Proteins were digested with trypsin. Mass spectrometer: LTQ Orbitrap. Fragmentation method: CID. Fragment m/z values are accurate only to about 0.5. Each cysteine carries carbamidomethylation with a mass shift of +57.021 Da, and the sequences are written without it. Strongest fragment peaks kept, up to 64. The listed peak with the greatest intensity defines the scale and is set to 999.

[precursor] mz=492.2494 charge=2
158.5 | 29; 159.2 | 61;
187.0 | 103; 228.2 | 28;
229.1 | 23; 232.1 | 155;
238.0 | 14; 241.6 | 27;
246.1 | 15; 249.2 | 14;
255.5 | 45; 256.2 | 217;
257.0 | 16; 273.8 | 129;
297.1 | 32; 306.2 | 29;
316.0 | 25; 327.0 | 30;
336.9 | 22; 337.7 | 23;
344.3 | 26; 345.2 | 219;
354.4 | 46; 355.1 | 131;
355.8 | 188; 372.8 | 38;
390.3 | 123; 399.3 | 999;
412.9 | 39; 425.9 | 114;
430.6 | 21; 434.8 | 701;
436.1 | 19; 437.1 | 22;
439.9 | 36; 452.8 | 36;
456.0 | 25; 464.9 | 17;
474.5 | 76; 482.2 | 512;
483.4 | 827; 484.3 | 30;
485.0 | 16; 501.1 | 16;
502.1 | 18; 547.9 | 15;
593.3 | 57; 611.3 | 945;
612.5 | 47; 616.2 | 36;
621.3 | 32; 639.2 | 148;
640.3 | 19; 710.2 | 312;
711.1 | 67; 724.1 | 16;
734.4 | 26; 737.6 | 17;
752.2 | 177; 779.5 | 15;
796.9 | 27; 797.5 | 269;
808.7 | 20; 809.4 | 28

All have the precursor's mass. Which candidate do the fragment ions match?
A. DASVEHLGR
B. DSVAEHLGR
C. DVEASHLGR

Answer: A

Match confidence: 99%
Fragment annotation:
232.1,y2 +GR
345.2,y3 +L
482.2,y4 +H
241.6,y4++
611.3,y5 +E
306.2,y5++
710.2,y6 +V
355.8,y6++
797.5,y7 +S
399.3,y7++
434.8,y8++ +A
187.0,b2 +DA
502.1,b5 +SVE
639.2,b6 +H
752.2,b7 +L
809.4,b8 +G
593.3,y5-H2O
390.3,y7-H2O++
425.9,y8-H2O++
256.2,b3-H2O
355.1,b4-H2O
734.4,b7-H2O
159.2,a2
483.4,prec-H2O++
612.5,y5 isotope
640.3,b6 isotope
711.1,y6 isotope